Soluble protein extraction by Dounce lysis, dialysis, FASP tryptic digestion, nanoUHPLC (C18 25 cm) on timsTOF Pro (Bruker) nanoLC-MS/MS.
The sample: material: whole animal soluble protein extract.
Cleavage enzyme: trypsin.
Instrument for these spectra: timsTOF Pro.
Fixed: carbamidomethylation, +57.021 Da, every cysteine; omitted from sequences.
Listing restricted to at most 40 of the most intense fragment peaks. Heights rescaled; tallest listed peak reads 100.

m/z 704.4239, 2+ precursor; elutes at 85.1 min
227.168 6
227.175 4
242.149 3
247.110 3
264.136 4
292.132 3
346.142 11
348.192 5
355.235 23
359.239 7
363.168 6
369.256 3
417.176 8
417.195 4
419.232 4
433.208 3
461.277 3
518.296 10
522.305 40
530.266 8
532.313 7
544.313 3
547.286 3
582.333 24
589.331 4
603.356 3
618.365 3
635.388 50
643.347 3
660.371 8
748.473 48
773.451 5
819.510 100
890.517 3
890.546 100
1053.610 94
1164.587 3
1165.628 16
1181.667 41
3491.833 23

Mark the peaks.
359.24 y3+ +AIR | 522.31 y4+ +Y | 635.39 y5+ +L | 748.47 y6+ +L | 819.51 y7+ +A | 890.55 y8+ +A | 1053.61 y9+ +Y | 1181.67 y10+ +Q | 227.18 b2+ +LL | 355.24 b3+ +Q | 518.30 b4+ +Y | 589.33 b5+ +A | 660.37 b6+ +A | 773.45 b7+ +L | 618.37 y5-NH3+ | 643.35 b6-NH3+ | 242.15 LQ internal | 348.19 LYA internal | 363.17 QYA internal | 419.23 YAAL internal | 461.28 ALLY internal

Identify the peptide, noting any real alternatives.
* LLQYAALLYAIR [99%]

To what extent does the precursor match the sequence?
With a calculated m/z of 704.4216, the error comes to +3.3 ppm.

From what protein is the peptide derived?
Mitochondrial import receptor subunit TOM70 (EDS130_LOCUS8402, A0A813XX93, Adineta ricciae), residues 575 to 586; the same sequence is also encoded elsewhere (other genes: 5).

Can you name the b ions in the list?
b2, b3, b4, b5, b6 and b7.